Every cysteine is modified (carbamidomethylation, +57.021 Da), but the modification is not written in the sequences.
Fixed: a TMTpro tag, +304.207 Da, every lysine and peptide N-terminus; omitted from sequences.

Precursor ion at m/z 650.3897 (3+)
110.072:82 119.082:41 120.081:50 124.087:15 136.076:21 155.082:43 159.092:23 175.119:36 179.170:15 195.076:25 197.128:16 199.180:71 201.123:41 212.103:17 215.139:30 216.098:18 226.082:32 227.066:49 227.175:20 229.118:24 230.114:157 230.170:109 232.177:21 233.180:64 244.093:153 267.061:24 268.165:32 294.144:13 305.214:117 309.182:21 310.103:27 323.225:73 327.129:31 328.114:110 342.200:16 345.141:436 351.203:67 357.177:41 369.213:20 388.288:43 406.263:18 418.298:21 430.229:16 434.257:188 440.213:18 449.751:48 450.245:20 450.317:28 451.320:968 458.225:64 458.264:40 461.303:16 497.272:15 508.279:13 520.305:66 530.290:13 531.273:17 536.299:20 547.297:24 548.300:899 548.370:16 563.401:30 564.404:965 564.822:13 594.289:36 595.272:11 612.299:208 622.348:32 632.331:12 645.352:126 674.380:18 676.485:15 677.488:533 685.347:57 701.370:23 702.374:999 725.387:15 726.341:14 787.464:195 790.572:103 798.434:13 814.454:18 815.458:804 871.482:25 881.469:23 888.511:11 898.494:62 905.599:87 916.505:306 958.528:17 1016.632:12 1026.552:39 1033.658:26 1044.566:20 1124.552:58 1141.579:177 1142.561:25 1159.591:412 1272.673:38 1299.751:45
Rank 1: ENPGLTQDIIIK (prob. 99%)
Calculated mass: 1948.1490 Da
Precursor mass error: -0.9 ppm
Intensity explained: 84%
Backbone bonds with an ion: 11 of 11
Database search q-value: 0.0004
Source protein: Programmed cell death protein 10 (PDCD10, A0A9F2R788)
Protein positions: 54-65
Protein's organism: Python bivittatus
Stretches of unproven order: none
Annotation:
  155.082 PG internal
  197.128 LT-H2O internal
  199.180 II-CO internal
  201.123 DI-CO internal
  212.103 NP internal
  215.139 LT internal
  216.098 QD-CO internal
  227.175 II internal
  229.118 DI internal
  230.114 TQ internal
  244.093 QD internal
  268.165 PGL internal
  305.214 whole tag
  327.129 TQD-H2O internal
  342.200 DII internal
  345.141 TQD internal
  357.177 QDI internal
  369.213 PGLT internal
  406.263 a1
  434.257 b1
  451.320 y1
  458.225 LTQD internal
  497.272 PGLTQ internal
  520.305 a2
  530.290 b2-H2O
  531.273 b2-NH3
  548.300 b2
  564.404 y2
  612.299 PGLTQD internal
  645.352 b3
  674.380 a4
  677.488 y3
  685.347 b4-NH3
  702.374 b4
  787.464 a5
  790.572 y4
  798.434 b5-NH3
  815.458 b5
  888.511 a6
  898.494 b6-H2O
  905.599 y5
  916.505 b6
  1016.632 y6-NH3
  1026.552 b7-H2O
  1033.658 y6
  1044.566 b7
  1141.579 b8-H2O
  1142.561 b8-NH3
  1159.591 b8
  1272.673 b9

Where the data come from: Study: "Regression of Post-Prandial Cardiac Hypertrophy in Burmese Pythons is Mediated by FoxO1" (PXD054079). Source organism: Python bivittatus. Sample details: material: heart ventricle tissue; mixed: pooled feeding timepoints (TMT multiplex). The digesting enzyme was trypsin. Spectra from Q Exactive HF-X. Charge deconvolution was applied to those fragments whose charge was readable.